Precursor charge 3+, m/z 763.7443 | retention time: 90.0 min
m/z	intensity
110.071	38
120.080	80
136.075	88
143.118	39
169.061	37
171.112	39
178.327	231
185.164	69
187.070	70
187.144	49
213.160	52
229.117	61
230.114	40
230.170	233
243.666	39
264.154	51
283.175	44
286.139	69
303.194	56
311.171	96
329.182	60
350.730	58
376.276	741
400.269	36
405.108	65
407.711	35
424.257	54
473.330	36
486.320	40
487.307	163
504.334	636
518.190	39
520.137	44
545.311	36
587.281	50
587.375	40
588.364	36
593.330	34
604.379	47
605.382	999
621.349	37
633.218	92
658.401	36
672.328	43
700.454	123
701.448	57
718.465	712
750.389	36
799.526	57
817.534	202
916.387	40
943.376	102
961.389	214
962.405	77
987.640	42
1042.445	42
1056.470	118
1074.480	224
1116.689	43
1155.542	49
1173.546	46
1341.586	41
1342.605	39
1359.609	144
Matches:
#1 LGGTIDDC[Carbamidomethyl]ELVEGLVLTQK[TMT6plex]: 0.99
PTMs: carbamidomethylation on C8 and a TMT 6/10/11-plex tag on K19
Formula: C96[13C]4H170N23[15N]O34S
Theoretical neutral mass: 2288.2137 Da
Mass error: -1.1 ppm
Matched intensity: 80%
Bonds covered: 12 of 18
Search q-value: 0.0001
Observed mass: 2288.211 Da
Ion assignments: 605.382 y3; 376.276 y1; 718.465 y4; 504.334 y2; 230.170 cleaved tag; 1074.480 b10; 961.389 b9; 817.534 y5; 487.307 y2-NH3; 1359.609 b13; 700.454 y4-H2O; 1056.470 b10-H2O; 943.376 b9-H2O; 311.171 b4-H2O; 187.070 internal EG; 286.139 internal VEG; 185.164 internal LV-CO; 405.108 internal DC[Carbamidomethyl]E; 229.117 internal ID; 329.182 b4; 350.730 y4-H2O^2+; 799.526 y5-H2O; 303.194 y3^2+; 424.257 b5-H2O; 213.160 internal LV; 1155.542 b11-H2O; 1173.546 b11; 520.137 internal DDC[Carbamidomethyl]E; 1116.689 y8; 987.640 y7; 587.375 y3-H2O; 230.114 internal TQ; 143.118 a2; 171.112 b2; 518.190 internal DC[Carbamidomethyl]EL; 169.061 internal EG-H2O; 400.269 y5-H2O^2+

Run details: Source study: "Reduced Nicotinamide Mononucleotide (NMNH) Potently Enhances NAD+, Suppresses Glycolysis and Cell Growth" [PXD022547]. The material is from Homo sapiens. Sample details: material: cultured cells. The sample was digested using trypsin. Spectra were recorded on Orbitrap Fusion Lumos using HCD fragmentation.